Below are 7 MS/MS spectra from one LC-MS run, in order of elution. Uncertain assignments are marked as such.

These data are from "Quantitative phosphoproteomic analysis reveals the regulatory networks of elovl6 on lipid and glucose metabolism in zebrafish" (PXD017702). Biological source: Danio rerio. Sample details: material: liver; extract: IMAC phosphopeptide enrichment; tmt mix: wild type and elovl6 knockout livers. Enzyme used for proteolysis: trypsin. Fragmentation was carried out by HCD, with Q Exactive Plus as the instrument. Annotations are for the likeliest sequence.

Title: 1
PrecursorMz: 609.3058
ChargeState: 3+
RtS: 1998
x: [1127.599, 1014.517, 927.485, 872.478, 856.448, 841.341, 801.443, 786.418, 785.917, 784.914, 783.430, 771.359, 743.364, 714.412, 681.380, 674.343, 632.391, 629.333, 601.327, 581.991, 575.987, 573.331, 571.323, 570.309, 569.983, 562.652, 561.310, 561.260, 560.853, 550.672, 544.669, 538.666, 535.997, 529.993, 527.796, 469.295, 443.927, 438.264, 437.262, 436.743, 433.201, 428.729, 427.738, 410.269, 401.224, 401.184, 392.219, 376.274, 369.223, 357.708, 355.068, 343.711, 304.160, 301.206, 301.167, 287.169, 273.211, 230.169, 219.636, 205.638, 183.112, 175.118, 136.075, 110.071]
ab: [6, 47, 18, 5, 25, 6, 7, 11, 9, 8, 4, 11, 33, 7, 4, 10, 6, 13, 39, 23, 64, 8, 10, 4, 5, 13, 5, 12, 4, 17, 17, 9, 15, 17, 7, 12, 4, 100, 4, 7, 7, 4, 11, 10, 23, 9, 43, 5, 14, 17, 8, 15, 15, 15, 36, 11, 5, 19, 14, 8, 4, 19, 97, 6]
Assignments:
y1: 175.118
y2: 304.160
y3: 433.201
y4: 561.260
y5: 674.343
y6: 841.341
b1: 301.206
b2: 438.264
b2^2: 219.636
b3: 601.327
b3^2: 301.167
b4: 714.412
b4^2: 357.708
b5: 801.443
b5^2: 401.224
b6: 872.478
b6^2: 436.743
y6-98: 743.364
y7-98: 856.448
y7-98^2: 428.729
y8-98: 927.485
y9-98: 1014.517
y10-98: 1127.599
b5-18: 783.430
b5-18^2: 392.219
b6-18^2: 427.738
b8-98^2: 527.796
a1: 273.211
a2: 410.269
a3: 573.331
imm(H): 110.071
imm(Y): 136.075
intact tag: 230.169
Peptide call: (+229.16)-AHYLSAIS(+79.97)LQEER
Reliability: very strong
Alternative assignments: none found
Modifications: a TMT 6/10/11-plex tag on the N-terminus and phosphorylation on S8
Calculated monoisotopic mass: 1824.8974 Da
Bond coverage: 12 of 12
Protein: LOW QUALITY PROTEIN: hyccin 2 (LOC100534965, A0AC58GTF4)
Neutral mass: 1824.896 Da

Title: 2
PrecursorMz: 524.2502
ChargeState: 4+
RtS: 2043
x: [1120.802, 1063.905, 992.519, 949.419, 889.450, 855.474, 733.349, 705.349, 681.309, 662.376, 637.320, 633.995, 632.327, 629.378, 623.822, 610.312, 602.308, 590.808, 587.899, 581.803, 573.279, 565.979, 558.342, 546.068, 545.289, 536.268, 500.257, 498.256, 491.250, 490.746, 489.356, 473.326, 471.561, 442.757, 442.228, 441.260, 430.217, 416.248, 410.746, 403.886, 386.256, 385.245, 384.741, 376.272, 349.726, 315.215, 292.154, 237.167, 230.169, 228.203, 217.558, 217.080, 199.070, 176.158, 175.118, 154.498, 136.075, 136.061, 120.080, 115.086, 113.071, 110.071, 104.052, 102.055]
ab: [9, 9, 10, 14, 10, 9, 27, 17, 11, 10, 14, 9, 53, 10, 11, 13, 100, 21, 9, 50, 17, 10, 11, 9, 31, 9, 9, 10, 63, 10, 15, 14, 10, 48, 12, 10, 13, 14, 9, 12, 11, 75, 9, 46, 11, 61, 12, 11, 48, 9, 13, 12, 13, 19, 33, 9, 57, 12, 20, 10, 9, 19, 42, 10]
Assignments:
y1: 175.118
y3^2: 315.215
y7^2: 573.279
y9^2: 681.309
b1: 416.248
b2: 545.289
b3: 602.308
b4: 733.349
b6: 949.419
y4-98^2: 349.726
y5-98^2: 385.245
y6-98^2: 442.757
y8-98^2: 581.803
y9-98^2: 632.327
a4: 705.349
int TD-18: 199.070
int TD: 217.080
imm(E): 102.055
imm(M): 104.052
imm(Y): 136.075
intact tag: 230.169
Peptide call: (+229.16)-WEGMTDYDAS(+79.97)PK(+229.16)R
Reliability: very strong
Alternative assignments: none found
Modifications: a TMT 6/10/11-plex tag on the N-terminus, phosphorylation on S10 and a TMT 6/10/11-plex tag on K12
Calculated monoisotopic mass: 2092.9695 Da
Bond coverage: 7 of 12
Protein: Thyroid hormone receptor-associated protein 3b isoform X1 (thrap3b, A0AB32TCL0)
Neutral mass: 2092.972 Da

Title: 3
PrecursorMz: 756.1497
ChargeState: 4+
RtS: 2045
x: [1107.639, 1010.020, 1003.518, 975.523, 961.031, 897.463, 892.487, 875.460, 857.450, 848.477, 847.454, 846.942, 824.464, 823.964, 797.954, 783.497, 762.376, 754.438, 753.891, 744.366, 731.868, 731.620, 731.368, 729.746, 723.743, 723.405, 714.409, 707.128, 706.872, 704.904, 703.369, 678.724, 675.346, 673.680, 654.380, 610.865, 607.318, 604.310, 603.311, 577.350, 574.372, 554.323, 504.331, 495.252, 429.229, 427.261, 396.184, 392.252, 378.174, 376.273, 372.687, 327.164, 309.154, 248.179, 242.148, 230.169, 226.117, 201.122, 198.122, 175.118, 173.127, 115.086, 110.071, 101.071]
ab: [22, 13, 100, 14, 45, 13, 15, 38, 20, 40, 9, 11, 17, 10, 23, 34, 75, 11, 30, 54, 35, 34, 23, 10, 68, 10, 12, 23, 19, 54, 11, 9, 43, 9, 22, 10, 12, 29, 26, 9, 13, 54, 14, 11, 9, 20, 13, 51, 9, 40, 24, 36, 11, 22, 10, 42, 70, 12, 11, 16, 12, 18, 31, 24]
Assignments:
y1: 175.118
y5: 783.497
y5^2: 392.252
y9^2: 603.311
y11^2: 703.369
y12^2: 753.891
y14^2: 846.942
y15^2: 897.463
y17^2: 1010.020
y17^3: 673.680
b4: 604.310
b5: 675.346
b6: 762.376
b7: 875.460
b8: 1003.518
y7-18^2: 495.252
y9-98: 1107.639
y9-98^2: 554.323
y10-98^2: 610.865
y11-98^2: 654.380
y12-98^2: 704.904
y13-98^2: 754.438
y14-98^2: 797.954
y15-98^2: 848.477
y17-98^2: 961.031
b6-18: 744.366
b7-18: 857.450
a8: 975.523
int SL-28: 173.127
int QP-28: 198.122
int SL: 201.122
int QP: 226.117
int LQ: 242.148
int PQT-18: 309.154
int PQT: 327.164
imm(Q): 101.071
intact tag: 230.169
Peptide call: (+229.16)-SESAASLQPQTSVTSLPTGS(+79.97)PGPK(+229.16)R
Reliability: moderate
Alternative assignments: (+229.16)-SESAASLQPQTSVTSLPT(+79.97)GSPGPK(+229.16)R [very weak]
Same sequence; the site is what is uncertain.
Protein: Kalirin RhoGEF kinase b (kalrnb, A0A2R8RHL8)
Neutral mass: 3020.570 Da

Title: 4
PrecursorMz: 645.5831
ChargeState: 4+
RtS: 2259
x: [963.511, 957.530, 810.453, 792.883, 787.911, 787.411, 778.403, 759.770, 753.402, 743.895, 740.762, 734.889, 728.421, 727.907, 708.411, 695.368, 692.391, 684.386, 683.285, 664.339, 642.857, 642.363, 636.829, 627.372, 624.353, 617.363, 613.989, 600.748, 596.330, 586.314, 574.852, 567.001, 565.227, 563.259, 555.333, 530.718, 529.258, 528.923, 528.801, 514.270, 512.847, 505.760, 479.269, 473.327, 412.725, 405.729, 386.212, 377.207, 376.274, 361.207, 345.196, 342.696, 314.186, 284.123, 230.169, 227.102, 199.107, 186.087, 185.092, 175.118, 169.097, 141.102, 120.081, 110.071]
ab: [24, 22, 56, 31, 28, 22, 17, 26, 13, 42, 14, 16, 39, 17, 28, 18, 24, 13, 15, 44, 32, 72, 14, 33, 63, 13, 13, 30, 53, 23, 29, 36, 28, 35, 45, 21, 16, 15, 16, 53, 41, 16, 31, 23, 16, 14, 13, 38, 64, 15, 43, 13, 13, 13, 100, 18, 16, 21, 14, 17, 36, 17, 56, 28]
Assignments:
y1: 376.274
y4: 627.372
y4^2: 314.186
y5: 728.421
y7: 957.530
y7^2: 479.269
y8^2: 528.801
y9^2: 586.314
y10^2: 642.857
y11^2: 692.391
y12^2: 727.907
b5-98: 684.386
imm(H): 110.071
intact tag: 230.169
Peptide call: (+229.16)-SLS(+79.97)QGSANAAVLDVTQTGGHK(+229.16)
Reliability: moderate
Alternative assignments: (+229.16)-S(+79.97)LSQGSANAAVLDVTQTGGHK(+229.16) [very weak]
Same sequence; the site is what is uncertain.
Protein: Rap guanine nucleotide exchange factor 2 (rapgef2b, A0A8M6Z2S8)
Neutral mass: 2578.303 Da

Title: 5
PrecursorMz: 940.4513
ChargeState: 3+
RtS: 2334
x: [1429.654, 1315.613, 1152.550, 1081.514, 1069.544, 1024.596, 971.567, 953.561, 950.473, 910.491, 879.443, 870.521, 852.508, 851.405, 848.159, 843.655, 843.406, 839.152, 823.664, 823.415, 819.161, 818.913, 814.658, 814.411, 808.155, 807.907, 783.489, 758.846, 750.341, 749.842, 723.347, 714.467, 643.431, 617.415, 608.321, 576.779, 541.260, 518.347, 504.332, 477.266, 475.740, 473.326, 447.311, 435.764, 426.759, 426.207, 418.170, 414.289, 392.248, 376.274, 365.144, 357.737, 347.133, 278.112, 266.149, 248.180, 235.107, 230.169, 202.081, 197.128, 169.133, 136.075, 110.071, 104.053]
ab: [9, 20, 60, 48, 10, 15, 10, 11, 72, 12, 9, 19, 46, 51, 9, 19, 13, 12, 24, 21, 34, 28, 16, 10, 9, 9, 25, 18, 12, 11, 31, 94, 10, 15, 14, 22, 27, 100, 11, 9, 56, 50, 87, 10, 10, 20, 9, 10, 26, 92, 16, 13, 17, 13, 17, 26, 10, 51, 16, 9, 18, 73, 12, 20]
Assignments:
y1: 376.274
y2: 447.311
y3: 518.347
y4: 617.415
y5: 714.467
y5^2: 357.737
y8: 1069.544
b3: 608.321
b4: 723.347
b5: 851.405
b6: 950.473
b7: 1081.514
b8: 1152.550
b9: 1315.613
b10: 1429.654
y6-98: 783.489
y6-98^2: 392.248
y7-98: 870.521
y7-98^2: 435.764
y8-98: 971.567
a5: 823.415
int PV-28: 169.133
int PV: 197.128
int NS: 202.081
int AY: 235.107
int YN: 278.112
int YNS-18: 347.133
int YNS: 365.144
imm(M): 104.053
imm(Y): 136.075
intact tag: 230.169
Peptide call: (+229.16)-SYQDQVMAYNSYATSS(+79.97)PVAAK(+229.16)
Reliability: very strong
Alternative assignments: none found
Modifications: a TMT 6/10/11-plex tag on the N-terminus, phosphorylation on S16 and a TMT 6/10/11-plex tag on K21
Calculated monoisotopic mass: 2818.3291 Da
Bond coverage: 14 of 20
Protein: Fork head domain protein FKD2 (foxa3, O73778)
Neutral mass: 2818.332 Da

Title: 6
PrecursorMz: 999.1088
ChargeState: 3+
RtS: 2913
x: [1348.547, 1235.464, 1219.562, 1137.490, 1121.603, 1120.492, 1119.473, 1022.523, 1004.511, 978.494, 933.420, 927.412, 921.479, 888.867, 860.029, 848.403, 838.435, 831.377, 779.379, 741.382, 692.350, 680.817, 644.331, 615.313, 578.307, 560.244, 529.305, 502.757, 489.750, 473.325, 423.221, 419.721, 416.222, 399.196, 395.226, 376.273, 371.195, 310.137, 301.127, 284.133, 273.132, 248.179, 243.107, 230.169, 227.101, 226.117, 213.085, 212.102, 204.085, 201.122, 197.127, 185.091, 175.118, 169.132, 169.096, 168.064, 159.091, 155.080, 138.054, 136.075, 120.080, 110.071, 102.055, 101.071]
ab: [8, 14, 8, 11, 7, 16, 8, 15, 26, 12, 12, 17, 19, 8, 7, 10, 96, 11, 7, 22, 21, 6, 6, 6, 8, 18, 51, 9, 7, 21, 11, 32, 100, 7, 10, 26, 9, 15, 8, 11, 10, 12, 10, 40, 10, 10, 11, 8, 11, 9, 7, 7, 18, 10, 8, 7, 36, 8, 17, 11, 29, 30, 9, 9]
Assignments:
y1: 175.118
y4: 416.222
y5: 529.305
y6: 644.331
y7: 741.382
y7^2: 371.195
y8: 838.435
y8^2: 419.721
y10: 1120.492
y11: 1219.562
b3: 578.307
b4: 692.350
b5: 779.379
b9: 1235.464
b10: 1348.547
y4-17: 399.196
y9-98: 921.479
y10-98: 1022.523
b6-98: 848.403
b9-98: 1137.490
int PG: 155.080
int PD-28: 185.091
int VT: 201.122
int PD: 213.085
int QN: 243.107
int NW-28: 273.132
int NW: 301.127
int PPD: 310.137
int PPDI: 423.221
imm(Q): 101.071
imm(F): 120.080
imm(W): 159.091
intact tag: 230.169
Peptide call: (+229.16)-SFNNSS(+79.97)SSDLQNWVTT(+79.97)PPDIPGSR
Reliability: weak
Alternative assignments: (+229.16)-SFNNSSS(+79.97)SDLQNWVTT(+79.97)PPDIPGSR [very weak]; (+229.16)-SFNNSSSS(+79.97)DLQNWVTT(+79.97)PPDIPGSR [very weak]
Same sequence; the site is what is uncertain.
Protein: Mitochondrial outer membrane protein SLC25A46 (slc25a46, Q6DGU5)
Neutral mass: 2994.305 Da

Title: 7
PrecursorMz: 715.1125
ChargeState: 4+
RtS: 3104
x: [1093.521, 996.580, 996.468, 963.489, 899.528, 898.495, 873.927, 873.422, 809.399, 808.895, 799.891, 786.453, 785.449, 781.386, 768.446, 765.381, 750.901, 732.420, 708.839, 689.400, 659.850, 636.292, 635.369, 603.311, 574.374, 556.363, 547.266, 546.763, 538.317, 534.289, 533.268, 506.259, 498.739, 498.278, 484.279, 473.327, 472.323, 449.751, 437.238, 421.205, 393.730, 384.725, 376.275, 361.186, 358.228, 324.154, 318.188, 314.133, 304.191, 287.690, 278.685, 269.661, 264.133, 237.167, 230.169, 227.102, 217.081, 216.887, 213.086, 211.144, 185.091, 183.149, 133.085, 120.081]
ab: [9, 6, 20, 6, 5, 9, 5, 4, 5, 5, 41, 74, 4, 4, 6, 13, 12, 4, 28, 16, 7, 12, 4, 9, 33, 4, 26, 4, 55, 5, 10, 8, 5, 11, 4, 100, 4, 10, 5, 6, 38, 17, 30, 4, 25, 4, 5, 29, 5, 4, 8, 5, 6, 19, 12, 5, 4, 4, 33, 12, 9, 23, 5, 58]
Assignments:
y1: 376.275
y2: 473.327
y2^2: 237.167
y3: 574.374
y3^2: 287.690
y4: 689.400
y5: 786.453
y5^2: 393.730
y7: 996.580
b1: 358.228
b3: 636.292
y3-18: 556.363
y3-18^2: 278.685
y5-18: 768.446
y5-18^2: 384.725
b3-98: 538.317
b4-98: 635.369
b5-98: 732.420
b7-98: 996.468
b8-98: 1093.521
int PL-28: 183.149
int PD-28: 185.091
int PL: 211.144
int PD: 213.086
int DT: 217.081
int PE: 227.102
int PDT: 314.133
int PPE: 324.154
int PPPE: 421.205
int PPEL: 437.238
int PPPEL: 534.289
imm(F): 120.081
intact tag: 230.169
Peptide call: (+229.16)-QPT(+79.97)PPPS(+79.97)PPPELSFPLPDTPK(+229.16)
Reliability: very strong
Alternative assignments: none found
Modifications: a TMT 6/10/11-plex tag on the N-terminus, phosphorylation on T3, phosphorylation on S7 and a TMT 6/10/11-plex tag on K21
Calculated monoisotopic mass: 2856.4158 Da
Bond coverage: 8 of 20
Protein: Apoptotic chromatin condensation inducer 1b (acin1b, F1Q511)
Neutral mass: 2856.421 Da